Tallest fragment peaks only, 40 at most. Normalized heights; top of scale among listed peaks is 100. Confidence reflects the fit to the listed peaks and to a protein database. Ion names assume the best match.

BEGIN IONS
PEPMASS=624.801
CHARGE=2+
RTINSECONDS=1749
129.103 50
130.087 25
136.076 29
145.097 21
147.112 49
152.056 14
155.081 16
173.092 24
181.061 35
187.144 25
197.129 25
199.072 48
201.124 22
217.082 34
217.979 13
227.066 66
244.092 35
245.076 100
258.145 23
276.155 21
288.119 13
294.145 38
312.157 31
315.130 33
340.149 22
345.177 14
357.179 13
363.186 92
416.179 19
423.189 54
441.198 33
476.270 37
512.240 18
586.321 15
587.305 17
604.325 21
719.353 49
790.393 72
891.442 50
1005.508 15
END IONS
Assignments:
| m/z | ion |
|---|---|
| 245.076 | b2+ |
| 363.186 | y3+ |
| 790.393 | y7+ |
| 227.066 | b2-H2O+ |
| 891.442 | y8+ |
| 129.103 | y1-H2O+ |
| 147.112 | y1+ |
| 719.353 | y6+ |
| 476.270 | y4+ |
| 244.092 | internal-DQ |
| 217.082 | a2+ |
| 441.198 | b4-H2O+ |
| 315.130 | internal-ADQ |
| 130.087 | y1-NH3+ |
| 173.092 | internal-TA |
| 258.145 | y2-H2O+ |
| 201.124 | internal-LS |
| 340.149 | b3-H2O+ |
| 604.325 | y5+ |
| 145.097 | internal-TA-CO |
| 276.155 | y2+ |
| 416.179 | internal-TADQ |
| 587.305 | y5-NH3+ |
| 155.081 | internal-TA-H2O |
| 586.321 | y5-H2O+ |
| 345.177 | y3-H2O+ |
| 288.119 | internal-TAD |
Best match: EDLTADQLSEK
ID confidence: 0.99
Runners-up: none in contention
Elemental formula: C51H85N13O23; Share of listed intensity explained: 73%; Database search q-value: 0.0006; Organism: Candida parapsilosis; Precursor neutral mass: 1247.587 Da; Stretches of unproven order: E1-D2

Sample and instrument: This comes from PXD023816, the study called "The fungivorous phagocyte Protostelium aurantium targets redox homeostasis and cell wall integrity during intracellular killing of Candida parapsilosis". Species listed for the study: Lodderomyces parapsilosis and Planoprotostelium fungivorum. Experimental condition: material: amoeba trophozoite cytoplasmic granules; medium: 2 mM phosphate buffer with Candida parapsilosis as food; extract: 2% acetic acid extract of membrane pellet, 10 kDa concentrated. Proteins were subjected to digestion with trypsin. Mass spectrometer used: Q Exactive HF.